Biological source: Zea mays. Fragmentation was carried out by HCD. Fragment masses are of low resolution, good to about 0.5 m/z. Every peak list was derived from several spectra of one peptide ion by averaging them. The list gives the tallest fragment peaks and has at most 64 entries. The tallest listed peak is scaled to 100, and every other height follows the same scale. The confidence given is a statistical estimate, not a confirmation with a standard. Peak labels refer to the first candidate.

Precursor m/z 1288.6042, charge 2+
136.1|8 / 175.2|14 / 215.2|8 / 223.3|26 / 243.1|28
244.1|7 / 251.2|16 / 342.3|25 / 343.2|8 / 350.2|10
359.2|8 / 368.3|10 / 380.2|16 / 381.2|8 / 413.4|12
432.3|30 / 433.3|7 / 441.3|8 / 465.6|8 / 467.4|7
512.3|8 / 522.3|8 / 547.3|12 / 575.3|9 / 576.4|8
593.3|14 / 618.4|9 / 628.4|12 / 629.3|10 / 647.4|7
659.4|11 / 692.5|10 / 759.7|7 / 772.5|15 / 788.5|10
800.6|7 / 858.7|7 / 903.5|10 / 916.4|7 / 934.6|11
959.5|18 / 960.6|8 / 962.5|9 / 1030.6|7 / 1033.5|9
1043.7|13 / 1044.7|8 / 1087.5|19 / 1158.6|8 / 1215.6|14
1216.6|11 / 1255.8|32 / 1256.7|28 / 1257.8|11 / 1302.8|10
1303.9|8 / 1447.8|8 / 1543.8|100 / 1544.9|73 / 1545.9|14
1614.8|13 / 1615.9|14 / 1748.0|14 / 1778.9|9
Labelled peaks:
  175.2 y1 +R
  432.3 y3 +WA
  547.3 y4 +D
  618.4 y5 +A
  788.5 y7 +GL
  959.5 y10 +GGG
  1030.6 y11 +A
  1087.5 y12 +G
  1158.6 y13 +A
  1215.6 y14 +G
  1302.8 y15 +S
  1543.8 y18 +PGS
  772.5 y18²⁺
  1614.8 y19 +A
  243.1 b2 +IE
  342.3 b3 +V
  441.3 b4 +V
  512.3 b5 +A
  962.5 b9
  1033.5 b10 +A
  215.2 a2
  413.4 a4
  136.1 Y immonium
  433.3 y3 13C
  960.6 y10 13C
  1216.6 y14 13C
  1303.9 y15 13C
  1544.9 y18 13C
  1615.9 y19 13C
Proposed peptides: {"IEVVAGDDYAPGSSGAGAGGGGLADWAR": "99%"}
PTMs: none | Chemical formula: C110H166N32O40 | Monoisotopic mass: 2575.1939 Da | Share of listed intensity explained: 56% | Bonds covered: 17 of 27 | Order not fixed by the main ion series: I1-E2, G6-Y9, P11-S13, G22-L23, W26-A27